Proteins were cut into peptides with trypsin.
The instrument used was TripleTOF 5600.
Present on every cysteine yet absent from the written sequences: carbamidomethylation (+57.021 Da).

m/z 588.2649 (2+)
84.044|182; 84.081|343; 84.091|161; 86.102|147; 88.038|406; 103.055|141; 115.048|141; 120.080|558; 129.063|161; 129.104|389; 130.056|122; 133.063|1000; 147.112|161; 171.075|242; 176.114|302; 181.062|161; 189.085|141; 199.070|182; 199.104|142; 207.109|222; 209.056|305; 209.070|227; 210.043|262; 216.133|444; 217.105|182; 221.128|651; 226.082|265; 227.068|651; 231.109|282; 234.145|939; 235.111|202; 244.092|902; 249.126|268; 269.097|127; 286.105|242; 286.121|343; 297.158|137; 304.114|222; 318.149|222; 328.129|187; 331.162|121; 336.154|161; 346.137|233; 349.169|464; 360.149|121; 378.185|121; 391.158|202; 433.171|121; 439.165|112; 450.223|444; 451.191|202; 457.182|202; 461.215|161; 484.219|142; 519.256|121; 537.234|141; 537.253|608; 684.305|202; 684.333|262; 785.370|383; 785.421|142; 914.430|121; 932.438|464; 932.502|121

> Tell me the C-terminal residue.
Lysine [K].

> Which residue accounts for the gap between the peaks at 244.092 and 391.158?
The separation is 147.066, consistent with phenylalanine (F) at residue mass 147.068.

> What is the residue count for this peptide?
It has 10 residues.

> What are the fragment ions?
84.04 [immonium Q-NH3], 84.08 [immonium K-NH3], 88.04 [a1], 120.08 [immonium F], 129.10 [y1-H2O], 147.11 [y1], 216.13 [y2-H2O], 221.13 [FT-CO internal], 226.08 [b2-H2O], 227.07 [b2-NH3], 234.15 [y2], 244.09 [b2], 249.13 [FT internal], 286.11 [STD-H2O internal], 304.11 [STD internal], 331.16 [y3-H2O], 336.15 [TFS internal], 349.17 [y3], 391.16 [b3], 450.22 [y4], 537.25 [y5], 684.33 [y6], 785.37 [y7], 914.43 [y8-H2O], 932.44 [y8]

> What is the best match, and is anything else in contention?
DQFTFSTDSK, probability 99%

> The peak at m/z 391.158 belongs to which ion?
m/z 391.158 is labelled b3, which refers to the first 3 residues (DQF), charge 1+.

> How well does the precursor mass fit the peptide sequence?
Theoretical m/z 588.2644; mass error +0.9 ppm.

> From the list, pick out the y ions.
y1, y2, y3, y4, y5, y6, y7 and y8.

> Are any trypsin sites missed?
Missed sites: 0.